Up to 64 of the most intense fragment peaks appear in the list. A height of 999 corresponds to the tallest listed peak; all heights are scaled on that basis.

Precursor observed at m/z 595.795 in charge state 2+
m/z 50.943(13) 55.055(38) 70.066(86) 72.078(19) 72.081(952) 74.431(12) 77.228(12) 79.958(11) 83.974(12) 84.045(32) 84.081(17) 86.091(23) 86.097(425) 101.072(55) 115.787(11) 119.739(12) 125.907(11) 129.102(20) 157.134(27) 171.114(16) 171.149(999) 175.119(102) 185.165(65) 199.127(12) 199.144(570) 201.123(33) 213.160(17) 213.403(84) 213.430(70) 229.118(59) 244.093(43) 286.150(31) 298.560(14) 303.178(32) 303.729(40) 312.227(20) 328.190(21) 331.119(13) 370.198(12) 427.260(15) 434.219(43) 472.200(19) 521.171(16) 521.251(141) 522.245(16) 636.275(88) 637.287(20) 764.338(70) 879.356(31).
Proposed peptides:
- VVLDQDSMQR - 99%
Molecular formula: C48H83N15O18S
Matched intensity: 85%
Backbone bonds with an ion: 8 of 9
From protein: Bifunctional protein PyrR (pyrR, A0A3F3GWE0)
Location: 5-14
Species: Fructobacillus tropaeoli
Annotation:
175.119  y1
303.178  y2
434.219  y3
521.251  y4
636.275  y5
764.338  y6
879.356  y7
199.144  b2
312.227  b3
427.260  b4
286.150  y2-17
171.149  a2
185.165  int(VL-28)
201.123  int(LD-28)
213.160  int(VL)
229.118  int(LD)
244.093  int(DQ)
328.190  int(VLD)
72.081  imm V
84.045  imm Q-17
86.097  imm L/I
101.072  imm Q

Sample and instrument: The sample was sourced from Fructobacillus tropaeoli. Recorded for this sample: strain: CRL 2034; material: cell-free extract; medium: MRSf; time: 24 h growth; extract: size-exclusion chromatography selenium peak fraction, trypsin digest. Cleaved with trypsin. The fragmentation method was HCD, and the measurements were made on Q Exactive HF.